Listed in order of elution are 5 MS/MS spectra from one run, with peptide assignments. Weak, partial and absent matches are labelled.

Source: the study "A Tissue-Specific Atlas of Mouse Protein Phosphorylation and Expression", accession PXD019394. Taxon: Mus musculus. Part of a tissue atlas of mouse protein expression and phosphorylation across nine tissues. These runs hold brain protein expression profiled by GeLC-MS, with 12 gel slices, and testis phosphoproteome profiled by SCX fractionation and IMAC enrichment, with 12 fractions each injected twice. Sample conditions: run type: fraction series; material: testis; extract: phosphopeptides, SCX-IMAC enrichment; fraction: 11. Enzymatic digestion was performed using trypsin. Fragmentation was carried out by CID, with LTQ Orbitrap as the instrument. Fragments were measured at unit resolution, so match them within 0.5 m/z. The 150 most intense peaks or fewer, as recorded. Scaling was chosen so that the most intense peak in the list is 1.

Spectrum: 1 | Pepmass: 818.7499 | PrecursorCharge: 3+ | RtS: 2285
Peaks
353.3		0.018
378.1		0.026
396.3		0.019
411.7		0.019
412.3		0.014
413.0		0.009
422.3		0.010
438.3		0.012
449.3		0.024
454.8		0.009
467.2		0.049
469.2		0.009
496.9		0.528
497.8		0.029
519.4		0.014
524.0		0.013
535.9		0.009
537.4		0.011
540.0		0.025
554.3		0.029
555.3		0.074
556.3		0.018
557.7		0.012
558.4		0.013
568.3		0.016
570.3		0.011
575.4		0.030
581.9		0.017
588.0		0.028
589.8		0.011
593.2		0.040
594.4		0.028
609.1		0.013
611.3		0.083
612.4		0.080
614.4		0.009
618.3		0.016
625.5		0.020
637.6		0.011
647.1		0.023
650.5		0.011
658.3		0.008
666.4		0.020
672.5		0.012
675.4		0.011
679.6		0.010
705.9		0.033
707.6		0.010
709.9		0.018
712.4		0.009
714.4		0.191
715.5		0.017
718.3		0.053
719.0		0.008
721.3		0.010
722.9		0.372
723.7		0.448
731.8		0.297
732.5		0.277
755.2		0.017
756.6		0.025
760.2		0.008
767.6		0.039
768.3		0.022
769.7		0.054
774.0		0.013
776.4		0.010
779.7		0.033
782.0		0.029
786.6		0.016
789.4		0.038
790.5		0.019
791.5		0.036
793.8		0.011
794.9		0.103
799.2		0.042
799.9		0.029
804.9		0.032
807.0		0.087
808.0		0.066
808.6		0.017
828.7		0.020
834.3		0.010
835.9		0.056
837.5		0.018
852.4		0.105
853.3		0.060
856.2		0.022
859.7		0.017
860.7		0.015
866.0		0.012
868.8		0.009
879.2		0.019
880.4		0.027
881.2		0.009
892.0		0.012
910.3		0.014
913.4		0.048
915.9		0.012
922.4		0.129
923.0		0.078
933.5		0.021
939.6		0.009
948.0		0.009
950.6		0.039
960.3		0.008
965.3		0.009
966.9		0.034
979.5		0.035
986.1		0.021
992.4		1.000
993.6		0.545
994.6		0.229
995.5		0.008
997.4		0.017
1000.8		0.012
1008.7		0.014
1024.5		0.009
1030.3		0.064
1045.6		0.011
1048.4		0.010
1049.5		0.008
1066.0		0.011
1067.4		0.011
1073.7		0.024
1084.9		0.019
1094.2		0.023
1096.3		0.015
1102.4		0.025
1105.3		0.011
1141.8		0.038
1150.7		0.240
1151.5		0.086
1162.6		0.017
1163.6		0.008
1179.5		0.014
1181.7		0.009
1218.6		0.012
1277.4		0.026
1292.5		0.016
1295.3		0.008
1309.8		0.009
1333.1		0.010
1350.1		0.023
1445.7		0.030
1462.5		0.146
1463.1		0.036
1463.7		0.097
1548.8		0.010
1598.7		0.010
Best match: GPPGSAGSPGKDGLNGLP[Oxidation]GPIGP[Oxidation]P[Oxidation]GPR - 35%; or GPPGSAGSPGKDGLNGLP[Oxidation]GPIGPP[Oxidation]GP[Oxidation]R - 35%
Marked peaks under the best match: 378.1 is b5-H2O; 449.3 is b6-H2O; 467.2 is b6; 496.9 is y10++; 555.3 is y5; 556.3 is y5 iso1; 593.2 is b8-H2O; 611.3 is b8; 647.1 is b15++; 722.9 is b17-H2O++; 723.7 is y15++; 731.8 is b17++; 922.4 is y19++ or b21++; 950.6 is b22++; 992.4 is y10; 993.6 is y10 iso1; 1030.3 is y22++; 1073.7 is y23++; 1150.7 is y25++; 1445.7 is b17-NH3; 1462.5 is b17

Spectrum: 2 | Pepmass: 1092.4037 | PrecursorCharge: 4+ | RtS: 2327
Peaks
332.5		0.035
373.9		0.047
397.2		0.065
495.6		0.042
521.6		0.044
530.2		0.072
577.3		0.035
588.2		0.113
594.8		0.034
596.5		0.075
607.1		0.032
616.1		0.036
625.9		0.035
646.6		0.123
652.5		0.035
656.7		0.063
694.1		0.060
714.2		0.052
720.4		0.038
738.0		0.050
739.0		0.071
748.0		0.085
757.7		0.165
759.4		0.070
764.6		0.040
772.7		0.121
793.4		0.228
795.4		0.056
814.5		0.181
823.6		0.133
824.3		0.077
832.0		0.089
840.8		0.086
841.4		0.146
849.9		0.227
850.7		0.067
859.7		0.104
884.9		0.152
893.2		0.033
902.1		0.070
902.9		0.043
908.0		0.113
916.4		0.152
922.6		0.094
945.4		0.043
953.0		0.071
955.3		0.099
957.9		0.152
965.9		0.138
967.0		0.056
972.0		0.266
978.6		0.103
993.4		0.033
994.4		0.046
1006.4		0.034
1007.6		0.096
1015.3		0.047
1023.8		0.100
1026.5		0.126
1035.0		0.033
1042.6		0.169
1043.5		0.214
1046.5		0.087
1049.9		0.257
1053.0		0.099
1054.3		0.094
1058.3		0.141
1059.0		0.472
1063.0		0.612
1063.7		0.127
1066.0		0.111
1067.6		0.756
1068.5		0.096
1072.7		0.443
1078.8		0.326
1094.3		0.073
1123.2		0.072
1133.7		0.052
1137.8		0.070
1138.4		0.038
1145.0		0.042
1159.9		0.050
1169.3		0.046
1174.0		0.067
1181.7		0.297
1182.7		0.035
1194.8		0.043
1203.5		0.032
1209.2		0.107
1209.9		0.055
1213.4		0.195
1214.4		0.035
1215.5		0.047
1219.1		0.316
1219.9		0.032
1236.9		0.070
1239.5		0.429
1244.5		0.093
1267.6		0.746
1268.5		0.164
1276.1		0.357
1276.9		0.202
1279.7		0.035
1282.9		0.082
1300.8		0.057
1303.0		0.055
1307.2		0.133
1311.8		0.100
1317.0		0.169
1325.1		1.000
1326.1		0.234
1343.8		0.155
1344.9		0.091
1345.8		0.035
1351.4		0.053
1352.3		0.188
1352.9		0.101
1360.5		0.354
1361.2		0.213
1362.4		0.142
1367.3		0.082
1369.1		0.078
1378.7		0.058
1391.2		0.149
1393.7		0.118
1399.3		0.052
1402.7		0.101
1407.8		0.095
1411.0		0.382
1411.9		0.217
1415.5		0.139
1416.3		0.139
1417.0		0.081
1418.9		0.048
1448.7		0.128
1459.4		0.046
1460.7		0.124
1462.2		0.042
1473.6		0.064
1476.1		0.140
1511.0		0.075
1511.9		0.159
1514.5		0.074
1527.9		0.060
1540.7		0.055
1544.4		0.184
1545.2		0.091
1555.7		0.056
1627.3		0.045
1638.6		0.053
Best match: DLHDDDEDEEMAETADGDSMNVEESSQGS[Phospho]TTS[Phospho]DHLQHK via the M+2 peak - 20%; or DLHDDDEDEEMAETADGDSMNVEESS[Phospho]QGSTTS[Phospho]DHLQHK via the M+2 peak - 15%; or DLHDDDEDEEMAETADGDSMNVEESSQGS[Phospho]TT[Phospho]SDHLQHK via the M+2 peak - 5%; or DLHDDDEDEEMAETADGDSMNVEESSQGST[Phospho]TS[Phospho]DHLQHK via the M+2 peak - 5%
Marked peaks under the best match: 772.7 is b13++; 793.4 is y13++; 823.6 is b14++; 916.4 is b16++; 955.3 is b8; 965.9 is y16++; 1067.6 is p-H3PO4++++; 1072.7 is y18++; 1181.7 is y20++; 1213.4 is b10; 1214.4 is b10 iso1; 1215.5 is y10-H3PO4; 1219.1 is y32+++; 1267.6 is y22++; 1276.1 is y23-H3PO4++; 1282.9 is b23++; 1311.8 is y24-H3PO4++; 1325.1 is y23++; 1360.5 is y24++; 1411.0 is y25++; 1415.5 is b12; 1462.2 is y27-H3PO4++; 1544.4 is b13; 1545.2 is b13 iso1

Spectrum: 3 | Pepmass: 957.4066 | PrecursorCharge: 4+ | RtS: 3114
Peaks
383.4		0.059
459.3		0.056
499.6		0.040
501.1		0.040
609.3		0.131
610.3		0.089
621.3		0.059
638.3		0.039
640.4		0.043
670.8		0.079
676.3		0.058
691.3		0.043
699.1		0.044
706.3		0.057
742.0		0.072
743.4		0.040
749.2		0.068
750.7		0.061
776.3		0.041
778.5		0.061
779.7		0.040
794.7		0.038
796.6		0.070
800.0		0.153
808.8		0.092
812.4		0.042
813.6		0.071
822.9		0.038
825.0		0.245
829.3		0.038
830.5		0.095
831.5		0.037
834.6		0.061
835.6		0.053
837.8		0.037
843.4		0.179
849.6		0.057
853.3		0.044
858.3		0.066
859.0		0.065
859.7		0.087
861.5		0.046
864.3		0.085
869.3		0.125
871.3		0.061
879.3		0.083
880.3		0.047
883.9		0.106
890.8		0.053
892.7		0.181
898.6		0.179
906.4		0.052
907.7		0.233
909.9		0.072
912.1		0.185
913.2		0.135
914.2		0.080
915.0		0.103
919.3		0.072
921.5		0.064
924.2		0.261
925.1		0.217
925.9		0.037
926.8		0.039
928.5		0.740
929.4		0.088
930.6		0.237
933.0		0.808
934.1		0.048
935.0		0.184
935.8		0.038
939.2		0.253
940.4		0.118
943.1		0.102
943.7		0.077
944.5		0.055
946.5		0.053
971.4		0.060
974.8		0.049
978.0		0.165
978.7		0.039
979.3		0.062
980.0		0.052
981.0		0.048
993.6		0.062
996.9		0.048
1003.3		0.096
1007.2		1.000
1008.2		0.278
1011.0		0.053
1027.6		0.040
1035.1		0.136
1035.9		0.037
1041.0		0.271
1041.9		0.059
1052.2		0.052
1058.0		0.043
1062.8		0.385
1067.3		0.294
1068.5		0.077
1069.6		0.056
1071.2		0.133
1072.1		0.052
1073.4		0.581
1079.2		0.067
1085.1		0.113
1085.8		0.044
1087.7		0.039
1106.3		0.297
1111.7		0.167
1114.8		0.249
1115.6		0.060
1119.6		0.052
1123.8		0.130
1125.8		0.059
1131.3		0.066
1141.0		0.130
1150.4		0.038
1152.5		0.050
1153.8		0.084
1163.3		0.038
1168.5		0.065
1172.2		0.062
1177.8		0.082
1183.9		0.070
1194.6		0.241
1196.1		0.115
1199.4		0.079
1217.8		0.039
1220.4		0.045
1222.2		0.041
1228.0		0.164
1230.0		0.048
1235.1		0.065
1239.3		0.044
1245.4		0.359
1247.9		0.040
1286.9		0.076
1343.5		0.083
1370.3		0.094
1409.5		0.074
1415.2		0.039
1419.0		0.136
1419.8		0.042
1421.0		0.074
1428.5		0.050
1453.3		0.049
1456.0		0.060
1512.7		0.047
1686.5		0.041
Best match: SKDYDPYS[Phospho]DGETC[Carbamidomethyl]SQGSEDNFDKELQQYIQAK via the M+1 peak - 80%
Marked peaks: 459.3 is y4; 609.3 is b5; 670.8 is b12-H3PO4++; 706.3 is b6; 800.0 is b13++; 830.5 is y21+++; 843.4 is b14++; 858.3 is b15-H3PO4++; 869.3 is b7; 892.7 is y23+++; 907.7 is b15++; 930.6 is b17-H3PO4++; 933.0 is p-H3PO4++++; 935.0 is y15++; 1007.2 is y17++; 1035.1 is b18-H2O++ or y26-H2O+++; 1041.0 is y26+++; 1071.2 is y18++; 1073.4 is y27+++; 1111.7 is y28+++; 1114.8 is y19++; 1194.6 is y20++; 1245.4 is y21++

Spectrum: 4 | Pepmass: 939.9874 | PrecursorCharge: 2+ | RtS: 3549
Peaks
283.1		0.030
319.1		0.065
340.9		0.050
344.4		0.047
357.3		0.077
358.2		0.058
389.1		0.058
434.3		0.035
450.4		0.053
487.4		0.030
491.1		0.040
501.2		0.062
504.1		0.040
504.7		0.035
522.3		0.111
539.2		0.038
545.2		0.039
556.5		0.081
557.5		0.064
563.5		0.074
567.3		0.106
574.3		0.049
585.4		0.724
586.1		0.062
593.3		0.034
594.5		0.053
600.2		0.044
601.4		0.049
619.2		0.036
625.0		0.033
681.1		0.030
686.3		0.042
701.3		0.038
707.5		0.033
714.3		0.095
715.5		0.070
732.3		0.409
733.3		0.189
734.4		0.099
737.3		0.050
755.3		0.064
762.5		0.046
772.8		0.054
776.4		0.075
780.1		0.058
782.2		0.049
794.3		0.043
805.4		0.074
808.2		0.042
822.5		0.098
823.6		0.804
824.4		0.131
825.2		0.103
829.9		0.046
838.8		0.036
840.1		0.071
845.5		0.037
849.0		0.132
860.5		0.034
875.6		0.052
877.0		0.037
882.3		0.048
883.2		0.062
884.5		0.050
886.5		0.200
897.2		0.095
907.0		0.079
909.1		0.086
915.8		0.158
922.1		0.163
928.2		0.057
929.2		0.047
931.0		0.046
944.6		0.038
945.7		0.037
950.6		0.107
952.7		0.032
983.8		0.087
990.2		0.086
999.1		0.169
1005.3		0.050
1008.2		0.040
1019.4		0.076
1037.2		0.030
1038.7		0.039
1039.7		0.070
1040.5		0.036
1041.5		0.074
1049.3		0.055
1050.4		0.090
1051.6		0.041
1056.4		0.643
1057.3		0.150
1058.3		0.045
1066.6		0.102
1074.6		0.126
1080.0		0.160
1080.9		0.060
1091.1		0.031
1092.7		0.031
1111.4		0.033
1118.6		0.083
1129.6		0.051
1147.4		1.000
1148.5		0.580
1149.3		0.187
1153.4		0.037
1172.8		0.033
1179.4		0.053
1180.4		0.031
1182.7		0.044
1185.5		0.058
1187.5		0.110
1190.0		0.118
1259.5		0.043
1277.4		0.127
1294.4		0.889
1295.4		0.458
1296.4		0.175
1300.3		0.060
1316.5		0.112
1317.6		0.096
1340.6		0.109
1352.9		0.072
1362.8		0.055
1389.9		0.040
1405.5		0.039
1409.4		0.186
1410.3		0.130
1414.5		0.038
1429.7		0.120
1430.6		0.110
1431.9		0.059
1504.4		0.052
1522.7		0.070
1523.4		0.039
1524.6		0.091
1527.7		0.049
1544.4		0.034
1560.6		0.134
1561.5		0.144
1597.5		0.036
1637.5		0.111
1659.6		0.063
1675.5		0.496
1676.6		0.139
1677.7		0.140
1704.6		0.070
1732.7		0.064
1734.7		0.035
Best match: KLDLDFPNLPYLMDGK - 99%
Marked peaks: 319.1 is y3; 567.3 is b5-H2O; 585.4 is b5; 714.3 is b6-H2O; 732.3 is b6; 733.3 is b6 iso1; 1050.4 is y9; 1051.6 is y9 iso1; 1056.4 is b9; 1057.3 is b9 iso1; 1147.4 is y10; 1148.5 is y10 iso1; 1153.4 is b10; 1277.4 is y11-NH3; 1294.4 is y11; 1295.4 is y11 iso1; 1316.5 is b11; 1317.6 is b11 iso1; 1409.4 is y12; 1410.3 is y12 iso1; 1429.7 is b12; 1430.6 is b12 iso1; 1522.7 is y13; 1560.6 is b13; 1561.5 is b13 iso1; 1637.5 is y14; 1675.5 is b14; 1676.6 is b14 iso1

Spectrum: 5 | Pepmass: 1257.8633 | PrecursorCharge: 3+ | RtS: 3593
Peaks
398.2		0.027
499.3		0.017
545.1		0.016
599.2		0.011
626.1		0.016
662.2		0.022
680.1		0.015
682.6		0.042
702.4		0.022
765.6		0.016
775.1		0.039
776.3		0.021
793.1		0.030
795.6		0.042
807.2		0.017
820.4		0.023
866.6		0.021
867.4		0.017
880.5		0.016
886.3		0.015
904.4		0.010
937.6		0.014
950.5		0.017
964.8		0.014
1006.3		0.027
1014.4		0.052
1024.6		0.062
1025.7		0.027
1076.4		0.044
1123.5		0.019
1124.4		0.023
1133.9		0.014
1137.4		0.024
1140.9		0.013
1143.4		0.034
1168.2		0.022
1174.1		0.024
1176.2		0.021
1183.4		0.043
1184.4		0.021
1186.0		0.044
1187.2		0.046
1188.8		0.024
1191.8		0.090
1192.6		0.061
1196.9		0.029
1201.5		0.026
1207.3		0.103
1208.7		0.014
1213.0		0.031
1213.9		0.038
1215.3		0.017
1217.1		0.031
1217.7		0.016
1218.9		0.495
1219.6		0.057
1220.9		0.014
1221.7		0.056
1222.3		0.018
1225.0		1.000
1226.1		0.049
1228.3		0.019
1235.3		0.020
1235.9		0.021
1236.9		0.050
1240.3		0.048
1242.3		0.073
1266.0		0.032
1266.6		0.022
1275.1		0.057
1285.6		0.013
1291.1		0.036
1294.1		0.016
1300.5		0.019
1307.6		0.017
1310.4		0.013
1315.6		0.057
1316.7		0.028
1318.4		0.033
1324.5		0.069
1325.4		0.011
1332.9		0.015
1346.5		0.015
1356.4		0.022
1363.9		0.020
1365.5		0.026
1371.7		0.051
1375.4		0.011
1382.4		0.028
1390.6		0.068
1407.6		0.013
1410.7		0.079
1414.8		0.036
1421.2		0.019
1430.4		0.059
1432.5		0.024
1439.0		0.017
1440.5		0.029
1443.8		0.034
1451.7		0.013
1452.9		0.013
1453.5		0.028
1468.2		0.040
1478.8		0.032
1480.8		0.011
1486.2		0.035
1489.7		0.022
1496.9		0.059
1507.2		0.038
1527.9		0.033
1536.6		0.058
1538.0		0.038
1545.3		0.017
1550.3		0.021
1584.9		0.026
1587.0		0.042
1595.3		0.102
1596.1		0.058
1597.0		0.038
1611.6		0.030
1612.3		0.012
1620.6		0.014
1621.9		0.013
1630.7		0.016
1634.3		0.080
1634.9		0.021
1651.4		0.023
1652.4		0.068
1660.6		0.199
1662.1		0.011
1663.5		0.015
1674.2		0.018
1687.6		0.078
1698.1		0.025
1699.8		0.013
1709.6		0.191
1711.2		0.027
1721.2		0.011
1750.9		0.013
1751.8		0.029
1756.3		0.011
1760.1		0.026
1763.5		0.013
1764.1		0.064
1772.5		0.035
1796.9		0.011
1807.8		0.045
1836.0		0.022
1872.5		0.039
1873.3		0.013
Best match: NHTPMVINS[Phospho]DT[Phospho]DEEEEEEEEEVSAALTLAHLK via the M+2 peak - 85%
Marked peaks: 682.6 is y6; 795.6 is y7; 866.6 is y8; 1024.6 is y10; 1025.7 is y10 iso1; 1191.8 is y21-H2O++; 1218.9 is y31+++; 1225.0 is p-H3PO4+++; 1242.3 is y22-H3PO4++; 1275.1 is b21-H3PO4++; 1291.1 is y22++; 1595.3 is b27++ or y27++; 1660.6 is y28++ or y29-H3PO4++; 1709.6 is y29++; 1872.5 is b15; 1873.3 is b15 iso1